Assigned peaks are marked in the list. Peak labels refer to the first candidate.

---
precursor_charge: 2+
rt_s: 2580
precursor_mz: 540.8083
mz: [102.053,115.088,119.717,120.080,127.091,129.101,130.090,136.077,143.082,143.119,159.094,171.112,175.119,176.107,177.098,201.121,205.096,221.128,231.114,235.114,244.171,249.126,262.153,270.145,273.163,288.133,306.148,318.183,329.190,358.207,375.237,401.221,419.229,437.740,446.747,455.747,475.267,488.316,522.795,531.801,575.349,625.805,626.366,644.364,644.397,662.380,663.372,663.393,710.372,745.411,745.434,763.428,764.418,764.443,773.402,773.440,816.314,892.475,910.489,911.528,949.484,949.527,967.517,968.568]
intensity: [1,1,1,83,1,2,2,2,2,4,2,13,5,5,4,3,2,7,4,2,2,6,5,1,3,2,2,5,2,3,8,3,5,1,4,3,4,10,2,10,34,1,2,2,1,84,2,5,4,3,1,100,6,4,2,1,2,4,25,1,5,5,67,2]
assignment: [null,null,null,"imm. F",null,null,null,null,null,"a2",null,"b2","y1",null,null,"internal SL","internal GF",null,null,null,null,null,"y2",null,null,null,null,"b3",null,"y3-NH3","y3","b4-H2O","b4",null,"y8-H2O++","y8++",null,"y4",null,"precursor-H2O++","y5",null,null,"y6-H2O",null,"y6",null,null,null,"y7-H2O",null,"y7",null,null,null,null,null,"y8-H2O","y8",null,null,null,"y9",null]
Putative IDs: {"LGFTSSLLSR": "99%"}
Molecular formula: C48H81N13O15 | Measured neutral mass: 1079.602 Da | Order not fixed by the main ion series: none

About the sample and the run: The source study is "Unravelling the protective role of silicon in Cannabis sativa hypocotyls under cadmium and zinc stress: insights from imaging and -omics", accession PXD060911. The sample comes from Cannabis sativa. Recorded for this sample: material: hypocotyl; treatment: cadmium + silicon. The proteins were cleaved with trypsin. The instrument was TripleTOF 6600, and the fragmentation method was CID.